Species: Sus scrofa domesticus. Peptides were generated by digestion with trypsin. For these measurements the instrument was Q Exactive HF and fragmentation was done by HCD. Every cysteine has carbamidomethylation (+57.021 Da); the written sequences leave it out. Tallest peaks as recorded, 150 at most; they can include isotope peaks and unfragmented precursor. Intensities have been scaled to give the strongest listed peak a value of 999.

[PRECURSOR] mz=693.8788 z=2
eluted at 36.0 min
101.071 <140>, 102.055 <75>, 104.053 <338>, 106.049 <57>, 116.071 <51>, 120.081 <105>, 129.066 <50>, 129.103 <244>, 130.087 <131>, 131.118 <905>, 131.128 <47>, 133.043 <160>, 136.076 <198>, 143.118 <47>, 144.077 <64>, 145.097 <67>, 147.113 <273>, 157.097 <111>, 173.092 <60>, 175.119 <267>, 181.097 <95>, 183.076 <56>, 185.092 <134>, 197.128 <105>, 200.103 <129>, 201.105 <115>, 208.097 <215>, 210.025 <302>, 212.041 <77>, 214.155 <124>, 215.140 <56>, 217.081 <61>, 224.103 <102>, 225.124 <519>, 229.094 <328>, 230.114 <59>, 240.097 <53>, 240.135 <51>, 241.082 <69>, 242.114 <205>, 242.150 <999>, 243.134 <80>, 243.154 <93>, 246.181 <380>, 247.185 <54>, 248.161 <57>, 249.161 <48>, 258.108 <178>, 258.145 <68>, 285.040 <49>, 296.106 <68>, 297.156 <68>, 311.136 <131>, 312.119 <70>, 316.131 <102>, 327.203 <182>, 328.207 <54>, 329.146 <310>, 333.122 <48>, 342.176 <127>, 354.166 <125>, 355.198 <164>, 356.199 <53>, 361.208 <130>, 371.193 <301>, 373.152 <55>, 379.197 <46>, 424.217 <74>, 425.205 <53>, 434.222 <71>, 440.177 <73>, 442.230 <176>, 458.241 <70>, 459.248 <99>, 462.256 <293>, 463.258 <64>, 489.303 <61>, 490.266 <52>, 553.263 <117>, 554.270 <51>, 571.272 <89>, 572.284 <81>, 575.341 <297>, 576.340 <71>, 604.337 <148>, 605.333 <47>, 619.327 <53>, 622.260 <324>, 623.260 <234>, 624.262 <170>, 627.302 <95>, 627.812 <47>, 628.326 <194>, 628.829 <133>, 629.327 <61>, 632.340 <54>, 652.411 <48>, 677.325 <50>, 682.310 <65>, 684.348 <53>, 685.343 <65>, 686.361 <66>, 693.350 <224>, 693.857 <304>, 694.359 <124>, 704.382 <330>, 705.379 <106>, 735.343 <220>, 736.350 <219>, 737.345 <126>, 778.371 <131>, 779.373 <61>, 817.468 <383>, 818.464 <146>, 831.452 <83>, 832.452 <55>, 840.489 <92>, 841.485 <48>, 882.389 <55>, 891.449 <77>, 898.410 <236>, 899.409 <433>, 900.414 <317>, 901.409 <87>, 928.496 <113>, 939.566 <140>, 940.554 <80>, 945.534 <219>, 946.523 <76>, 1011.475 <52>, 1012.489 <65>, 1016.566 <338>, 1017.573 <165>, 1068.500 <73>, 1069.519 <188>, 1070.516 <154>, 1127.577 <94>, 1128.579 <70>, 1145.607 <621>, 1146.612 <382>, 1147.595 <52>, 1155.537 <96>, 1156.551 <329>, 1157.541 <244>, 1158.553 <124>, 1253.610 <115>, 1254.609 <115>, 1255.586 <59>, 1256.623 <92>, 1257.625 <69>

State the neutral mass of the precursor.
By the relation M = (m/z − 1.00728) × 2, M is 1385.743 Da.

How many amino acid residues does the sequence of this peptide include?
12 amino acid residues.

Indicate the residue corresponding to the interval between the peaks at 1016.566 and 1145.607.
gap=129.041; residue=glutamate (E); residue mass=129.043

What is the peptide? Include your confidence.
LQEAQLELTDVK
Confidence: 99%
Runners-up: none found

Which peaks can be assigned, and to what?
147.113,y1
246.181,y2
361.208,y3
462.256,y4
575.341,y5
704.382,y6
817.468,y7
945.534,y8
1016.566,y9
1145.607,y10
242.150,b2
371.193,b3
442.230,b4
129.103,y1-H2O
130.087,y1-NH3
928.496,y8-NH3
628.326,y11-H2O^2
225.124,b2-NH3
354.166,b3-NH3
424.217,b4-H2O
425.205,b4-NH3
553.263,b5-NH3
214.155,a2
311.136,internal QEA-H2O
329.146,internal QEA
101.071,immonium Q
102.055,immonium E
243.154,b2 isotope
247.185,y2 isotope
463.258,y4 isotope
554.270,b5-NH3 isotope
576.340,y5 isotope
628.829,y11-H2O^2 isotope
629.327,y11-H2O^2 2nd isotope
705.379,y6 isotope
1017.573,y9 isotope
1146.612,y10 isotope
Looks chimeric with: MPSGLYLGTCER, 2+, precursor 692.32. Ions: y1 175.119, b3 316.131, b4 373.152, y5 622.260, y6 735.343, y7 898.410